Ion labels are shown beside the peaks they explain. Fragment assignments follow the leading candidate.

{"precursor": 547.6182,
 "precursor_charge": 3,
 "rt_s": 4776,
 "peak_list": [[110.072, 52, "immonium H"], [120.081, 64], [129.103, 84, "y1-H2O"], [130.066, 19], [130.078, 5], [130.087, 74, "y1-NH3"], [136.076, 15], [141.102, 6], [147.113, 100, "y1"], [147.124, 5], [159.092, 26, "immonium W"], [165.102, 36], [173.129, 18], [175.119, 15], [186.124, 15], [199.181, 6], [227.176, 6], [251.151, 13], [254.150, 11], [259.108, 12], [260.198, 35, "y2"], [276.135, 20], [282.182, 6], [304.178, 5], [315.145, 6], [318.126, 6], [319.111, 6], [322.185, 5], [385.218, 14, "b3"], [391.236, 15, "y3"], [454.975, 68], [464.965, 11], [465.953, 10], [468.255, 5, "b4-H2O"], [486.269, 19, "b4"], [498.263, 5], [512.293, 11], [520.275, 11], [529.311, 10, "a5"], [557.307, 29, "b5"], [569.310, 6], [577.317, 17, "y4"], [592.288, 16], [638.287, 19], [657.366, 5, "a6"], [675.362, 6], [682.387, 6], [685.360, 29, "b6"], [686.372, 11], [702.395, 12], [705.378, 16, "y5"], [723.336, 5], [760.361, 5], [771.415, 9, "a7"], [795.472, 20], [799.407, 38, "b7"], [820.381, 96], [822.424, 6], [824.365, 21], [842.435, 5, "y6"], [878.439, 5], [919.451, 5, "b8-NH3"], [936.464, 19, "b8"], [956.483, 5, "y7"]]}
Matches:
1. RVETAQNHQWMLK, 0.99
Modifications: none
Chemical formula: C71H113N23O20S
Calculated mass: 1639.8253 Da
Explained intensity: 48%
Bond coverage: 10 of 12
Protein: Intraflagellar transport protein 81 homolog (IFT81, Q8WYA0)
Protein positions: 195-207
Organism: Homo sapiens

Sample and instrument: Taxon: Homo sapiens. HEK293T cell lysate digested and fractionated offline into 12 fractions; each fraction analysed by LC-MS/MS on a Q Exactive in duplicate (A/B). Digestion: trypsin. Tandem mass spectra were obtained by HCD.